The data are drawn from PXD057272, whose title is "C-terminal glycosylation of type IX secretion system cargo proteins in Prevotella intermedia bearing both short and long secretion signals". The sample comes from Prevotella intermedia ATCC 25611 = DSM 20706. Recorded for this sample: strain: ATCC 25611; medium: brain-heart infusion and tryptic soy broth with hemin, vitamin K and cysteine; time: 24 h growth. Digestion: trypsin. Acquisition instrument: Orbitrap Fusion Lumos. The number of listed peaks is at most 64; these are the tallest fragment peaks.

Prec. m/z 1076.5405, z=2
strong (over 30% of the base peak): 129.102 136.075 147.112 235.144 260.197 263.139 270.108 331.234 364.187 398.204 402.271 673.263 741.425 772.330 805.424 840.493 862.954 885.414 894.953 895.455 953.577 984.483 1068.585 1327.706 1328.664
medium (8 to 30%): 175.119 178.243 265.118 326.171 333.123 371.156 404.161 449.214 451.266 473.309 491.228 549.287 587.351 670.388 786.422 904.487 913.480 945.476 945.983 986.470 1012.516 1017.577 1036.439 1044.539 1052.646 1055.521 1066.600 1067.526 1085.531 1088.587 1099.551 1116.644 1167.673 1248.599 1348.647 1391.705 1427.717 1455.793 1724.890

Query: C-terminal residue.
It is lysine (K).

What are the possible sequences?
VYTPGDKC[Carbamidomethyl]DVLVAM[Oxidation]NAAALK
Match confidence: high
Could also be: none in contention

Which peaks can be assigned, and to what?
129.102 y_1-H2O | 136.075 immonium Y | 147.112 y_1 | 235.144 a_2 | 260.197 y_2 | 263.139 b_2 | 270.108 int(PGD) | 331.234 y_3 | 333.123 int(AM[Oxidation]N) | 364.187 b_3 | 371.156 int(TPGD) | 398.204 int(PGDK) | 402.271 y_4 | 404.161 int(DKC[Carbamidomethyl]) | 473.309 y_5 | 587.351 y_6 | 670.388 y_7-CH4SO | 673.263 int(PGDKC[Carbamidomethyl]D) | 741.425 y_8-CH4SO | 805.424 y_8 | 840.493 y_9-CH4SO | 862.954 y_17-CH4SO++ | 894.953 y_17++ | 895.455 y_17++ 13C | 904.487 y_9 | 913.480 y_18-CH4SO++ | 945.476 y_18++ | 945.983 y_18++ 13C | 953.577 y_10-CH4SO | 1017.577 y_10 | 1036.439 b_9 | 1044.539 precursor-CH4SO++ | 1052.646 y_11-CH4SO | 1116.644 y_11 | 1167.673 y_12-CH4SO | 1248.599 b_11 | 1327.706 y_13-CH4SO | 1391.705 y_13 | 1455.793 y_14-CH4SO | 1724.890 y_17-CH4SO

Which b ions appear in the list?
b2, b3, b9 and b11.

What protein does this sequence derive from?
2-oxoacid:acceptor oxidoreductase subunit alpha (CTM58_07065, A0A2D3L691), residues 75 to 94; number of other genes with the same peptide: 12.

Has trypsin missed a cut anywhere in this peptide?
After K7; 1 in total.